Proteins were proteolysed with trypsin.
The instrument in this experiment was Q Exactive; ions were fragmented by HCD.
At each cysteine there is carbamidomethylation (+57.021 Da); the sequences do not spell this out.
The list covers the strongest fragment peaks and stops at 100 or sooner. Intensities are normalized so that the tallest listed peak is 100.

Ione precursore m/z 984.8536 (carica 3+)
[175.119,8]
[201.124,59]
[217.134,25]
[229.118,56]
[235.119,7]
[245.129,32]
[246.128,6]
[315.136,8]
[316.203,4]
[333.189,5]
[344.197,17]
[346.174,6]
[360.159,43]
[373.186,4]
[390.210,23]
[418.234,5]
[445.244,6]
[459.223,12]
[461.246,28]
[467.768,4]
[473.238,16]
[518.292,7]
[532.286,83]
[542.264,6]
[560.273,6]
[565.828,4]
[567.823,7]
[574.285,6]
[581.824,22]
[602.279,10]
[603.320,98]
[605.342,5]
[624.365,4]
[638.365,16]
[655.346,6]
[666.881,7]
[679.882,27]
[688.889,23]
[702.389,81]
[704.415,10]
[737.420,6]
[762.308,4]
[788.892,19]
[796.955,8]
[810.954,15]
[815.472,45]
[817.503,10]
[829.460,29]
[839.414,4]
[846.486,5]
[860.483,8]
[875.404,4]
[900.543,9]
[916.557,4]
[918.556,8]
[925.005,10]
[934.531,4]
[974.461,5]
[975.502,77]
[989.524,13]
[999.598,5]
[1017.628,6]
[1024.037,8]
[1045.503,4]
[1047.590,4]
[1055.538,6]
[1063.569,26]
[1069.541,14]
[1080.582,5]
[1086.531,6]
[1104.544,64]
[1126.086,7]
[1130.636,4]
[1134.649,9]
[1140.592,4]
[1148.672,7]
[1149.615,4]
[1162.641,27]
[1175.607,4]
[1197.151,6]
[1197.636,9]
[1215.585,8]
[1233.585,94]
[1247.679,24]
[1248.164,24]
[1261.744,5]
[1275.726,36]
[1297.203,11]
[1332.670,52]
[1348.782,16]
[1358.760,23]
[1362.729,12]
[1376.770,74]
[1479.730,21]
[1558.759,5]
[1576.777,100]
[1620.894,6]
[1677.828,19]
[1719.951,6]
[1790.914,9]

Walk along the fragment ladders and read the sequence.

For the precursor at m/z 984.8536 in charge state 3+, the neutral mass is 2951.539 Da.

y series | from C-terminus | start H2O + H+ (19.018):
y1 175.119: +156.101 = R
y3 333.189: +158.070 = possibly A + S, or G + T (order not shown)
y4 390.210: +57.021 = G
y5 461.246: +71.036 = A
y6 532.286: +71.040 = A
y7 603.320: +71.034 = A
y8 702.389: +99.069 = V
y9 815.472: +113.083 = L/I
y10 975.502: +160.030 = C(+57.02)
y11 1104.544: +129.042 = E
y12 1233.585: +129.041 = E
y13 1332.670: +99.085 = V
y14 1479.730: +147.060 = F
y15 1576.777: +97.047 = P
y16 1677.828: +101.051 = T
y17 1790.914: +113.086 = L/I
Subtract the last y ion from the whole peptide (MH+): 1161.63 = a gap that this step does not resolve

Take a proton (1.007) as the start and read the b series from the N-terminus:
b2 229.118: +228.111 = possibly D + L/I, or E + V, or M + P (order not shown)
b3 360.159: +131.041 = M
b4 459.223: +99.064 = V
b5 560.273: +101.050 = T
b7 829.460: +269.187 = possibly L/I + R (order not shown)
b9 1063.569: +234.109 = possibly A + Y, or F + S, or H + P (order not shown)
b10 1162.641: +99.072 = V
b11 1275.726: +113.085 = L/I
b12 1376.770: +101.044 = T
b14 1620.894: +244.124 = possibly F + P, or L/I + M (order not shown)
b15 1719.951: +99.057 = V

Putting the steps together: {228.111}MVT{269.187}{234.109}VLTPFVEECLVAAAG{158.070}R. This is not a full sequence. Any L could be I.

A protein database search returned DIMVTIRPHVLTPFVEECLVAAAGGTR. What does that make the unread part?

Gap 228.111 -> DI (228.111)
Gap 269.187 -> IR (269.185)
Gap 234.109 -> PH (234.112)
Gap 158.070 -> GT (158.069)
Total: 2951.536 Da calculated, 2951.539 Da from the precursor.

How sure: 99%
Identified fragments: 1576.78 -> y15 | 603.32 -> y7 | 1233.59 -> y12 | 532.29 -> y6 | 702.39 -> y8 | 975.50 -> y10 | 1376.77 -> b12 | 1104.54 -> y11 | 201.12 -> a2 | 229.12 -> b2 | 1332.67 -> y13 | 815.47 -> y9 | 360.16 -> b3 | 1275.73 -> b11 | 245.13 -> int(PF) | 829.46 -> b7 | 461.25 -> y5 | 679.88 -> b12-H2O²⁺ | 1162.64 -> b10 | 1063.57 -> b9 | 217.13 -> int(PF-CO) | 1247.68 -> y23²⁺ | 390.21 -> y4 | 1358.76 -> b12-H2O | 688.89 -> b12²⁺ | 581.82 -> b10²⁺ | 1479.73 -> y14 | 788.89 -> y15²⁺ | 1677.83 -> y16 | 344.20 -> int(PFV) | 638.37 -> b11²⁺ | 473.24 -> int(PFVE) | 1348.78 -> a12 | 810.95 -> b14²⁺ | 1069.54 -> b18²⁺ | 989.52 -> b17²⁺ | 1362.73 -> y25²⁺ | 459.22 -> b4 | 1297.20 -> y24²⁺ | 925.01 -> b16²⁺ | 602.28 -> int(PFVEE) | 1790.91 -> y17 | 1134.65 -> a10 | 1215.59 -> y12-H2O | 175.12 -> y1 | 860.48 -> b15²⁺ | 235.12 -> int(PH) | 1126.09 -> b19²⁺ | 445.24 -> int(IMVT) | 737.42 -> b13²⁺ | 1620.89 -> b14 | 560.27 -> b5 | 346.17 -> int(TPF) | 1086.53 -> y11-H2O | 1197.15 -> y22²⁺ | 542.26 -> b5-H2O | 1719.95 -> b15 | 655.35 -> b6-H2O | 333.19 -> y3 | 1558.76 -> y15-H2O | 839.41 -> y16²⁺ | 1175.61 -> b20²⁺ | 762.31 -> int(PFVEEC) | 1140.59 -> y21²⁺ | 373.19 -> y4-NH3